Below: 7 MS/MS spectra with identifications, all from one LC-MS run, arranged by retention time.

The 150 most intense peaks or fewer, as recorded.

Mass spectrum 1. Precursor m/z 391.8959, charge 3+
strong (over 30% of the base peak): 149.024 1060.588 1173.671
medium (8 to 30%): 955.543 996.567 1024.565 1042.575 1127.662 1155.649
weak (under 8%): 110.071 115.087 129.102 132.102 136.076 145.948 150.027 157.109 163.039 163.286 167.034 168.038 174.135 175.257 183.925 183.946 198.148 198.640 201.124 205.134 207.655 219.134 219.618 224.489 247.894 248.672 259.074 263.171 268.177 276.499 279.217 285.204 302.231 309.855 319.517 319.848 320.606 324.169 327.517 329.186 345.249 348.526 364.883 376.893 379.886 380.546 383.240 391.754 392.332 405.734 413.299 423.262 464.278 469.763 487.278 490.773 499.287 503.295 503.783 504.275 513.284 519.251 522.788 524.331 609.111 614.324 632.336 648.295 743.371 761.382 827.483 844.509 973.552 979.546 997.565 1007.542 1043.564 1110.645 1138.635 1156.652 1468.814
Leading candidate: RKKEERQSL [confident, 99%]
Peak annotations:
y1	132.102
b3-H2O++	198.148
b3-NH3++	198.640
y2-H2O	201.124
y2	219.134
b2-NH3	268.177
b2	285.204
y3-H2O	329.186
b6-NH3++	405.734
b3	413.299
b7-NH3++	469.763
y4	503.295
b4-H2O	524.331
y5-H2O	614.324
y5	632.336
y6-H2O	743.371
y6	761.382
b6	827.483
b7	955.543
b8-H2O	1024.565
b8	1042.575
precursor	1173.671

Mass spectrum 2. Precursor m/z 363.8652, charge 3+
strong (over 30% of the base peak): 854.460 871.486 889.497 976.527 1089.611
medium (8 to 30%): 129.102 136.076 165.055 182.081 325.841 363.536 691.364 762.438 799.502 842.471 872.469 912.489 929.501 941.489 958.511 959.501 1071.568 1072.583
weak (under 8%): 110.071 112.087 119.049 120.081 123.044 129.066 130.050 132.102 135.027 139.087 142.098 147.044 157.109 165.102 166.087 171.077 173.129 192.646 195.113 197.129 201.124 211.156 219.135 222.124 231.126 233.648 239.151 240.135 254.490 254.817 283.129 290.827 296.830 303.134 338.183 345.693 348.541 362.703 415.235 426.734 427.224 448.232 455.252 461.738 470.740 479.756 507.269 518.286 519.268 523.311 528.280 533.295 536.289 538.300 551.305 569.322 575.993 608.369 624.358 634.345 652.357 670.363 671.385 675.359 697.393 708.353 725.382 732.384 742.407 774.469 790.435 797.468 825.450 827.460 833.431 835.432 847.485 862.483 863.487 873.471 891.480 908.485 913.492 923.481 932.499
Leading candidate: QKTGHRVTY [probable, 90%]
Peak annotations:
H immonium	110.071
R-NH3 immonium	112.087
b2-H2O++	120.081
Y immonium	136.076
y1	182.081
b2-H2O	239.151
b2-NH3	240.135
y2	283.129
y5++	338.183
b6-H2O++	345.693
b4	415.235
y4	538.300
y5	675.359
b6-NH3	691.364
y6	732.384
b7-NH3	790.435
y7	833.431
b8-NH3	891.480

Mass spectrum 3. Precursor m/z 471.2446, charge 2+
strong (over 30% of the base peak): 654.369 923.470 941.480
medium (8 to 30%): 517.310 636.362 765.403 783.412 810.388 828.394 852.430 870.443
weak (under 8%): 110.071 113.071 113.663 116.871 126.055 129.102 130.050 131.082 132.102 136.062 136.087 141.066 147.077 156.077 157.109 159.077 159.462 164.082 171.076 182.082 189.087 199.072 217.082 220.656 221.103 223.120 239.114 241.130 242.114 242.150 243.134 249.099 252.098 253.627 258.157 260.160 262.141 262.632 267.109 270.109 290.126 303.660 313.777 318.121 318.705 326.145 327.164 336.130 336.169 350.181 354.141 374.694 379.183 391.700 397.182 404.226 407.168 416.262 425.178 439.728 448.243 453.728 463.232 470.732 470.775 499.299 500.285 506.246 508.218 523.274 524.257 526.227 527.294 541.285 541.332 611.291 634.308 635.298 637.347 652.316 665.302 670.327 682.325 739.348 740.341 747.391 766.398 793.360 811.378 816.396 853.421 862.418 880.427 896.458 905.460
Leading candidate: ASEHTRQL [confident, 99%]
Peak annotations:
H immonium	110.071
a2	131.082
y1	132.102
b2-H2O	141.066
b2	159.077
internal-SE-CO	189.087
internal-SE-H2O	199.072
internal-SE	217.082
internal-HT-H2O	221.103
internal-HT	239.114
y2-H2O	242.150
y2-NH3	243.134
internal-EH-H2O	249.099
internal-TR	258.157
y2	260.160
internal-EH	267.109
b3-H2O	270.109
internal-SEH-H2O	336.130
internal-SEH	354.141
b7-NH3++	397.182
b4-H2O	407.168
y3	416.262
b4	425.178
y4-H2O	499.299
y4-NH3	500.285
b5-H2O	508.218
y4	517.310
internal-HTRQ	523.274
internal-EHTR	524.257
b5	526.227
y5-H2O	636.362
y5-NH3	637.347
y5	654.369
b6-NH3	665.302
b6	682.325
y6-H2O	765.403
y6	783.412
b7-NH3	793.360
b7	810.388
y7-H2O	852.430
y7-NH3	853.421
y7	870.443
precursor	941.480

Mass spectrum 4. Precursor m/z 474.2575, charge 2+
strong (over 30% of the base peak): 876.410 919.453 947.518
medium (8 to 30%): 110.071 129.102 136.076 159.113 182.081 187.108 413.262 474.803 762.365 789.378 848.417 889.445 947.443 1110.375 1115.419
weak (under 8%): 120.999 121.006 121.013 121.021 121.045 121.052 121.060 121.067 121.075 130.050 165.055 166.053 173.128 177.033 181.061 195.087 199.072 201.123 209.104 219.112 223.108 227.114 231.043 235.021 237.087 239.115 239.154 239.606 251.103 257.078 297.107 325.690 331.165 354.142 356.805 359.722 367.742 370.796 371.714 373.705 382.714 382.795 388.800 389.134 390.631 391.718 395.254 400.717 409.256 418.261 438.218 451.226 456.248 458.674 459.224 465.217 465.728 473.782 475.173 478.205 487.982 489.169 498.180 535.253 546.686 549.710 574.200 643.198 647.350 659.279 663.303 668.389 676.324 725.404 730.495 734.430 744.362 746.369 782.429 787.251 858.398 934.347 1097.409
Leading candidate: RKQPGTGGF [probable, 90%]
Peak annotations:
y2	223.108
b6-H2O++	325.690
b8-H2O++	382.714
b8++	391.718
b3-H2O	395.254
b3	413.262
y6	535.253
y7	663.303
b6	668.389
b7	725.404
b8	782.429

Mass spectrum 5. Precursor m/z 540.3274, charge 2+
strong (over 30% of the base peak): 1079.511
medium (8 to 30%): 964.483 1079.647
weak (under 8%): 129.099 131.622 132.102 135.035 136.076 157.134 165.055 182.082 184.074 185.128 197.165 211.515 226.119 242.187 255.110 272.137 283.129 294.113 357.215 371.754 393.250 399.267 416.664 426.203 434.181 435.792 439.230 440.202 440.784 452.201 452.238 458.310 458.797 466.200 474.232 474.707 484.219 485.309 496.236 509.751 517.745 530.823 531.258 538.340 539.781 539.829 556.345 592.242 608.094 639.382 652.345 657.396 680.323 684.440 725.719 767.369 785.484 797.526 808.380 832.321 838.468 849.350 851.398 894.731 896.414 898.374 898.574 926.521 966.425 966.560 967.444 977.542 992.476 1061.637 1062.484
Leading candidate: LKDKKAITY [probable, 90%]
Peak annotations:
Y immonium	136.076
y1	182.082
b2	242.187
y2	283.129
b3	357.215
b7++	399.267
b8-H2O++	440.784
b4	485.309
b6	684.440
b7	797.526
y7	838.468
b8	898.574
y8	966.560
precursor	1079.647

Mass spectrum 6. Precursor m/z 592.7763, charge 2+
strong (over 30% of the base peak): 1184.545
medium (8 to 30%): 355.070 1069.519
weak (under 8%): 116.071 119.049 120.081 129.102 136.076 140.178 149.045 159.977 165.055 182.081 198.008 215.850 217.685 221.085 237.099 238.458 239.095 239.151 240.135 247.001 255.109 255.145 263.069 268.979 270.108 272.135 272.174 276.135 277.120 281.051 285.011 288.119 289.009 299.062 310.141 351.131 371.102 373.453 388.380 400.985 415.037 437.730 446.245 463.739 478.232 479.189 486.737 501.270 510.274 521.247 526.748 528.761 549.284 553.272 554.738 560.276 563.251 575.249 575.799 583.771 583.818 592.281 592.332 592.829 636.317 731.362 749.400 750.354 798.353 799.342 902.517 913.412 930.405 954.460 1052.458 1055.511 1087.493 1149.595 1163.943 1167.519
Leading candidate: DRYNSYNRP [probable, 90%]
Peak annotations:
y1	116.071
Y immonium	136.076
b2-NH3	255.109
y2-NH3	255.145
b2	272.135
y2	272.174
y5-NH3++	310.141
y8-NH3++	526.748
y4	549.284
precursor-H2O++	583.771
y5	636.317
y6	750.354
b6	799.342
y7	913.412
b8-NH3	1052.458
y8	1069.519
precursor	1184.545

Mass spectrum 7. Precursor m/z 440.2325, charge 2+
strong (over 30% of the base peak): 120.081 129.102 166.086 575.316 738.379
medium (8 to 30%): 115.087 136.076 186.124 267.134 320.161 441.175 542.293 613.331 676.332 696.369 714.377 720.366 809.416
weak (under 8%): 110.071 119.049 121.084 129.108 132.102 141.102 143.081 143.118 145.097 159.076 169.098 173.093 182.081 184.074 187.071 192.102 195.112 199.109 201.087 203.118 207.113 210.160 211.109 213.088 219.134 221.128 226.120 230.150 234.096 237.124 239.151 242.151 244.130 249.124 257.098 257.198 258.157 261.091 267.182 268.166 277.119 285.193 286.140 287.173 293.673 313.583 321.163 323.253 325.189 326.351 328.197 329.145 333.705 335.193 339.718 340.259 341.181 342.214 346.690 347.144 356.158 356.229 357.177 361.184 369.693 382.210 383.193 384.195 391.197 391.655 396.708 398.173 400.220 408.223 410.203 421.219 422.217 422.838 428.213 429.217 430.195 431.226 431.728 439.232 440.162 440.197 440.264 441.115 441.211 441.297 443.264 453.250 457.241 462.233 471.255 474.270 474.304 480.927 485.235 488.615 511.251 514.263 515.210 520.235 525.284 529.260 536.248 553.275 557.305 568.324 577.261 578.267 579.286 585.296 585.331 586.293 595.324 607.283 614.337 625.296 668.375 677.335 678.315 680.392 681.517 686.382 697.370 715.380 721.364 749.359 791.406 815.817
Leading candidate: GKVGEAATF [confident, 99%]
Peak annotations:
F immonium	120.081
F immonium 13C	121.084
y1	166.086
b2-NH3	169.098
b2	186.124
internal-AAT-H2O	226.120
internal-AAT	244.130
y2-H2O	249.124
a3	257.198
y2	267.134
b3-H2O	267.182
b3-NH3	268.166
b3	285.193
internal-VGE	286.140
y3-H2O	320.161
y3-H2O 13C	321.163
b4-NH3	325.189
internal-GEAA	329.145
b4	342.214
internal-VGEA	357.177
y4-H2O	391.197
precursor-H2O++	431.226
a5	443.264
b5-H2O	453.250
b5	471.255
y5-H2O	520.235
b6	542.293
y6-H2O	577.261
y6-H2O 13C	578.267
b7-H2O	595.324
b7	613.331
b7 13C	614.337
y7-H2O	676.332
y7-H2O 13C	677.335
a8	686.382
b8-H2O	696.369
b8-H2O 13C	697.370
b8	714.377
b8 13C	715.380

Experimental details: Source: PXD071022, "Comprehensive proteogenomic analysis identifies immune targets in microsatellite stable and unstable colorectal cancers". Organism of origin: Homo sapiens. Frozen tumour tissue was homogenised and lysed in CHAPS. MHC I complexes were immunoprecipitated with W6/32, eluted with acid and peptides desalted on C18 stage tips. Runs used a nanoLC Aurora 25 cm C18 column with a 106 min gradient on an Orbitrap Ascend in DDA mode. Sample conditions: material: primary tumor tissue (colon); clinical group: colorectal adenocarcinoma; extract: HLA class I peptides (W6/32 immunoprecipitation). Protease digestion: not performed. What were the spectra measured on? Orbitrap Ascend.